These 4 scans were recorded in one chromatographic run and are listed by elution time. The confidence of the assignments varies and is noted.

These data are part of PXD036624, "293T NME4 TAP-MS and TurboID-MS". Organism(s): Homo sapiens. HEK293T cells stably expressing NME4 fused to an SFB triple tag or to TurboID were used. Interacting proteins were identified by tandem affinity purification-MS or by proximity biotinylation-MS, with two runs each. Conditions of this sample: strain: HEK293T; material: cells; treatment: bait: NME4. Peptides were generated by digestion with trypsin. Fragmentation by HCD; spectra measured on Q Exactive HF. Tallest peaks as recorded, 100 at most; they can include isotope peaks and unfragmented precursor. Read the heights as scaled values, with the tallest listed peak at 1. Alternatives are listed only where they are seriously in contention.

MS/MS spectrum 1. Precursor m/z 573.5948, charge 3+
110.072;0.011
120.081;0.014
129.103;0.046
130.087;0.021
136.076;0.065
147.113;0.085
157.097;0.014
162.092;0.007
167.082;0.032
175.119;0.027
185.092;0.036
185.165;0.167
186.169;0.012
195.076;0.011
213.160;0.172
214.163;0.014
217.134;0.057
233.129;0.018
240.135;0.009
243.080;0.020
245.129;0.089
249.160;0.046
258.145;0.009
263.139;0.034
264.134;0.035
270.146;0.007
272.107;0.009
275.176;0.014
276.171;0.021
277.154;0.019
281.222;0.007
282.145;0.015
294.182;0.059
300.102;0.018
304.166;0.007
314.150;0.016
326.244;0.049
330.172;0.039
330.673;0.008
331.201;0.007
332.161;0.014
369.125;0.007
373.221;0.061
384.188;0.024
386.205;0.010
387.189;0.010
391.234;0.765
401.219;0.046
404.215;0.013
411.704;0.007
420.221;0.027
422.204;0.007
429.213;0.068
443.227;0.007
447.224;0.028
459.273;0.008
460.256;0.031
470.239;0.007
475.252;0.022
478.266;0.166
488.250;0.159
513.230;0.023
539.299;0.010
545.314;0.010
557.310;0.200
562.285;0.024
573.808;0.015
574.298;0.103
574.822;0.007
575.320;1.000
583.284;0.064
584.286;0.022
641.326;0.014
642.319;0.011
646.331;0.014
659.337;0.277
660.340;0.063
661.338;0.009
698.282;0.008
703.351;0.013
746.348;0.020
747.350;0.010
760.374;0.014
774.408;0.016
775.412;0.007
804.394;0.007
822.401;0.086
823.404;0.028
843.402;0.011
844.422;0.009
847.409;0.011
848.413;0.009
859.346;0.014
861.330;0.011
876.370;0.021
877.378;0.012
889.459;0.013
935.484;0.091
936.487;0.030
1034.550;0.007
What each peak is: none
Best match: not identified

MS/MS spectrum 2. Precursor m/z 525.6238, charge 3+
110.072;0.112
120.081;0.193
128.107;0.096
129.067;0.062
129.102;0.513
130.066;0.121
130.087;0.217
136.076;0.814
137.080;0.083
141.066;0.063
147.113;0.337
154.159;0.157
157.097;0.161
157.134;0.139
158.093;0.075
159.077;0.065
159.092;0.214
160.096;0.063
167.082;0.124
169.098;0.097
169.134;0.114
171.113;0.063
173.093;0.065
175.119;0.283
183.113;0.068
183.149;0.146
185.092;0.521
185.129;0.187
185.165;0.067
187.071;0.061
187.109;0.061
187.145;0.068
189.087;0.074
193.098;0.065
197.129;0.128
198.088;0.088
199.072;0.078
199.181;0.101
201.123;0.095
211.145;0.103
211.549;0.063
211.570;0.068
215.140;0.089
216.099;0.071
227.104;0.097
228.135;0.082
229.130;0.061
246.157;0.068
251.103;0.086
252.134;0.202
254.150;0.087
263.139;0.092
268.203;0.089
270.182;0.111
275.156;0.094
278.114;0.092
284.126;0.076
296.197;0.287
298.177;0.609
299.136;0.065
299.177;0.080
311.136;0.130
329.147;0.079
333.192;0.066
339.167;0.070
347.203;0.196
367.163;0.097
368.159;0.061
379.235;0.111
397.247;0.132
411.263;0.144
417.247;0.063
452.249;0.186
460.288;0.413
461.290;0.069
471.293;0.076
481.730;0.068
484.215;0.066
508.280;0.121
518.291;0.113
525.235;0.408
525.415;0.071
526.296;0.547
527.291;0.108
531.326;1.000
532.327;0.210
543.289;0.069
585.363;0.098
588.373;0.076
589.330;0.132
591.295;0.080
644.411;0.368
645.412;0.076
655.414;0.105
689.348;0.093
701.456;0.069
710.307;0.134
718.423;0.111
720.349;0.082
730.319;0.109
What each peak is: 175.119 y1; 246.157 y2; 347.203 y3; 460.288 y4; 531.326 y5; 644.411 y6; 185.092 b2; 298.177 b3; 411.263 b4; 689.348 b6; 158.093 y1-NH3; 229.130 y2-NH3; 167.082 b2-H2O; 508.280 b5-H2O; 157.097 a2; 270.182 a3; 136.076 immonium Y; 137.080 immonium Y M+1; 461.290 y4 M+1; 532.327 y5 M+1; 645.412 y6 M+1
Best match: [+26.0157]-TGLIDYNQLALTAR (confidence 85%)
Monoisotopic mass: 1573.8464 Da; Error: +2.0 ppm; Bonds covered: 10 of 13; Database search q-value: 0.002

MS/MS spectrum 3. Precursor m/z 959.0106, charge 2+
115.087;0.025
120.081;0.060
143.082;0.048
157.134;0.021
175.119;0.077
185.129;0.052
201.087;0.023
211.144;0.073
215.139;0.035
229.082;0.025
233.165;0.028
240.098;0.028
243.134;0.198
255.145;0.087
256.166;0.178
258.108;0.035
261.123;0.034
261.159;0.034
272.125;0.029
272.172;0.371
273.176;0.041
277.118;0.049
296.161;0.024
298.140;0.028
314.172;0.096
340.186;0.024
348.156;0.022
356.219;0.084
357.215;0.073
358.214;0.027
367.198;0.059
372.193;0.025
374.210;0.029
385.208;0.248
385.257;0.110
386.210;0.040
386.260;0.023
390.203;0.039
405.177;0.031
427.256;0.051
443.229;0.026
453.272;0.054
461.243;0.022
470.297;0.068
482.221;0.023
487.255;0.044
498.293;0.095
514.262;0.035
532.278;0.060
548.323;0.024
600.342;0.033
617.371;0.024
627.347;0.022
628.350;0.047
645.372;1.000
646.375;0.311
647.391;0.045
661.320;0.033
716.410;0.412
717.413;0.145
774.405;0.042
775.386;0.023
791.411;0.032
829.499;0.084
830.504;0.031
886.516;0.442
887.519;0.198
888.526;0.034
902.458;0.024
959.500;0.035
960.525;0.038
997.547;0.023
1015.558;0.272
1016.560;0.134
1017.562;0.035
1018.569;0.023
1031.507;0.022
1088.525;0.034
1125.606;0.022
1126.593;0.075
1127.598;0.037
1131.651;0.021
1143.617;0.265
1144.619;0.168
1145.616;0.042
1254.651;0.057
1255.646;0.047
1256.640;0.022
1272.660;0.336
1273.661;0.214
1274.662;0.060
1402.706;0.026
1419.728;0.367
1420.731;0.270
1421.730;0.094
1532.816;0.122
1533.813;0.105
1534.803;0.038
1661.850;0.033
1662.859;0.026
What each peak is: 175.119 y1; 886.516 y7; 1015.558 y8; 1143.617 y9; 1272.660 y10; 1254.651 b10; 514.262 y4-NH3; 997.547 y8-H2O; 1125.606 y9-H2O; 1126.593 y9-NH3; 356.219 int. ELL; 887.519 y7 M+1; 888.526 y7 M+2; 1016.560 y8 M+1; 1017.562 y8 M+2; 1018.569 y8 M+3; 1127.598 y9-NH3 M+1; 1144.619 y9 M+1; 1145.616 y9 M+2; 1255.646 b10 M+1; 1256.640 b10 M+2; 1273.661 y10 M+1; 1274.662 y10 M+2
Best match: KQQQEEKELLEQEVR as its M+3 isotope (confidence 75%); alternatively KQQQEEKELLEQ[+0.9840]EVR as its M+2 isotope (confidence 10%)

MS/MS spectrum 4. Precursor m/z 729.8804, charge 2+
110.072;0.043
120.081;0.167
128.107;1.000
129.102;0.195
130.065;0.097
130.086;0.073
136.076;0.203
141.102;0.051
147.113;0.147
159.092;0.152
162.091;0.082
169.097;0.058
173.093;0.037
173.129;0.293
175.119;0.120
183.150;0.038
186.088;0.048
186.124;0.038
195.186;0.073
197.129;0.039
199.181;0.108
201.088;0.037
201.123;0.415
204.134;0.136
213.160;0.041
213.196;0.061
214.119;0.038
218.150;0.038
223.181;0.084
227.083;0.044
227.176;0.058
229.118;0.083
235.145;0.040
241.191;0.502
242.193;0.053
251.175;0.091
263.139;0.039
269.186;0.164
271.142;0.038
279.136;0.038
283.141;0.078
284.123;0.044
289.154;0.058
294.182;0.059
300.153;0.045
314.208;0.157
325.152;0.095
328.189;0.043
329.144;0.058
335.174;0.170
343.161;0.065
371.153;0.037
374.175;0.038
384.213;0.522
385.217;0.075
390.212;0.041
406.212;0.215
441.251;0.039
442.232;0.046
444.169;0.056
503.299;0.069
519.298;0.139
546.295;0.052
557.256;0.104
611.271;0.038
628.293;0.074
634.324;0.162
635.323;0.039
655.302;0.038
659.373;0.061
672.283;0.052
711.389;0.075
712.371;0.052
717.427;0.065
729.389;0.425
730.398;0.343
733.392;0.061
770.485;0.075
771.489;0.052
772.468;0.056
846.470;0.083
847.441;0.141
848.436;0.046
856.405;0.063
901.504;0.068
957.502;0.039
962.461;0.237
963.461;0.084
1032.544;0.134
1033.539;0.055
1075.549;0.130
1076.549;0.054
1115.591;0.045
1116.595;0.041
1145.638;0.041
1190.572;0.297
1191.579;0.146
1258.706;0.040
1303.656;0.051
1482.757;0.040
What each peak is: 147.113 y1; 204.134 y2; 335.174 y3; 406.212 y4; 519.298 y5; 634.324 y6; 733.392 y7; 847.441 y8; 962.461 y9; 1075.549 y10; 1190.572 y11; 1303.656 y12; 269.186 b2; 384.213 b3; 129.102 y1-H2O; 130.086 y1-NH3; 186.124 y2-H2O; 251.175 b2-H2O; 128.107 a1; 241.191 a2; 201.123 int. LD-CO; 214.119 int. NV; 229.118 int. LD; 300.153 int. DLA; 328.189 int. VDL; 329.144 int. DNV; 343.161 int. IDN; 442.232 int. IDNV; 444.169 int. DNVD; 242.193 a2 M+1; 385.217 b3 M+1; 635.323 y6 M+1; 963.461 y9 M+1; 1076.549 y10 M+1; 1191.579 y11 M+1
Best match: [+42.0106]-ILDIDNVDLAMGK (confidence 85%)
Monoisotopic mass: 1457.7436 Da; Error: +1.8 ppm; Bonds covered: 12 of 12; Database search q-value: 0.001